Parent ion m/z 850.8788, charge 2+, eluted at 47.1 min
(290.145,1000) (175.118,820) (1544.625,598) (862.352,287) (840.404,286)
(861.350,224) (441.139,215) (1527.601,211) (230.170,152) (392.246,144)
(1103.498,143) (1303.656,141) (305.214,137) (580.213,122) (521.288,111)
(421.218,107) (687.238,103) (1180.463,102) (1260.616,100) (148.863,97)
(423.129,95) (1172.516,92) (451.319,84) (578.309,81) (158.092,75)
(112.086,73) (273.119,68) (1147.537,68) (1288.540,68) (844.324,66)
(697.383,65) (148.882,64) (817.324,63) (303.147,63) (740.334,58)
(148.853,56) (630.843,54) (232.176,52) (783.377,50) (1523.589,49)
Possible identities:
1. (tmtpro)-SEGFDTYRC(triox)DR (fairly high)
Elemental formula: C63[13C]7H106N18[15N]2O27S | Theoretical neutral mass: 1699.7433 Da | Mass error: -0.1 ppm | Intensity explained: 59% | Bonds covered: 7 of 10
Annotated peaks:
112.086 R-NH3 immonium
158.092 y1-NH3
175.118 y1
273.119 y2-NH3
290.145 y2
305.214 tag ion
392.246 b1
421.218 internal TYR
423.129 y3-H2O
441.139 y3
521.288 b2
578.309 b3
580.213 y4-NH3
840.404 b5
844.324 y6-NH3
861.350 y6
1180.463 y9
1260.616 b8

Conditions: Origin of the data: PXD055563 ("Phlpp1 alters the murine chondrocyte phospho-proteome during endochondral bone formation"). Sampled organism(s): Mus musculus. Sample conditions: material: chondrocytes; extract: total protein (unenriched); fraction: 11. The proteins underwent trypsin digestion. These spectra were measured on Orbitrap Fusion Lumos.